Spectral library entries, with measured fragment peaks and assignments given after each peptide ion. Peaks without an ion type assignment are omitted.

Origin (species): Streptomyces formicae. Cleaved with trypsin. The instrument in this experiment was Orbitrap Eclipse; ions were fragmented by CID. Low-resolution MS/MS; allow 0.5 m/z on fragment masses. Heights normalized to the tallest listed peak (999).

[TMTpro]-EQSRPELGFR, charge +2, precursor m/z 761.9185
434.25 112 b1
474.30 39 y4-H2O
492.31 536 y4
493.21 34 y4 M+1
545.25 210 b2-NH3
562.27 59 b2
649.46 35 b3
718.38 415 y6
719.28 71 y6 M+1
753.38 999 precursor-H2O 2+
805.43 226 b4
806.41 21 b4 M+1
1003.59 43 a6
1031.57 605 b6
1032.52 86 b6 M+1
1072.51 58 y9-NH3
1073.61 18 y9-NH3 M+1
1089.56 123 y9
1201.60 37 b8
1320.71 53 a9
1348.67 329 b9
1349.66 111 b9 M+1
Confidence in the match: 99%